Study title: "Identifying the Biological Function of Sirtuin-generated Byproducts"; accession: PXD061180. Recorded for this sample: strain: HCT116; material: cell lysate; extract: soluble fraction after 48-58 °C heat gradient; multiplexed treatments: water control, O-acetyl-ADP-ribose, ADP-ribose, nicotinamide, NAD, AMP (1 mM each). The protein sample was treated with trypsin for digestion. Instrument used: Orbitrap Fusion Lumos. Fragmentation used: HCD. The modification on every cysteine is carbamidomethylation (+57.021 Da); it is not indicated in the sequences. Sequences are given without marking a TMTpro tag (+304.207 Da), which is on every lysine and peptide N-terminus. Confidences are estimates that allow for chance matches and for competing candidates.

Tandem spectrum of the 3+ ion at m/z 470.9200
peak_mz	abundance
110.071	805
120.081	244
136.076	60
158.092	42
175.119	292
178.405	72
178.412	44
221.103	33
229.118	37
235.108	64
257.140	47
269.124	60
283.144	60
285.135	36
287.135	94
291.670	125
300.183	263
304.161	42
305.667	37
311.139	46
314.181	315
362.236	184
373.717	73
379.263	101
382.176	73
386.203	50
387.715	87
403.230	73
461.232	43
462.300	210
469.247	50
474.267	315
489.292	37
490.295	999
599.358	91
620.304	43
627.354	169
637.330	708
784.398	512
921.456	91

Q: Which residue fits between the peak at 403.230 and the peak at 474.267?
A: The peaks are 71.037 apart, matching alanine (A) with residue mass 71.037.

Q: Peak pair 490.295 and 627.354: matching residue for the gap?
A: Here the gap is 137.059, a match for histidine (H) with its residue mass of 137.059.

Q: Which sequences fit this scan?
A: GQHFYAVER (0.99)

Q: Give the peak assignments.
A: 490.295 (b2+), 110.071 (immonium H), 637.330 (y5+), 784.398 (y6+), 314.181 (b3++), 474.267 (y4+), 175.119 (y1+), 120.081 (immonium F), 462.300 (a2+), 362.236 (b1+), 627.354 (b3+), 287.135 (y2-NH3+), 921.456 (y7+), 599.358 (a3+), 387.715 (b4++), 382.176 (internal-FYA), 403.230 (y3+), 235.108 (internal-YA), 283.144 (internal-FY-CO), 136.076 (immonium Y), 469.247 (b5++), 386.203 (y3-NH3+), 257.140 (internal-HF-CO), 311.139 (internal-FY), 620.304 (y5-NH3+), 461.232 (y7++), 304.161 (y2+), 158.092 (y1-NH3+), 229.118 (internal-VE), 305.667 (b3-NH3++), 285.135 (internal-HF)

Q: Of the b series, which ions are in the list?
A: b1, b2, b3, b4 and b5.

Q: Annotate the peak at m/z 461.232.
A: Ion y7++ is the peak at m/z 461.232: the last 7 residues (HFYAVER), charge 2+.

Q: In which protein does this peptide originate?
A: Thyroid receptor-interacting protein 6 (TRIP6, Q15654), residues 316 to 324.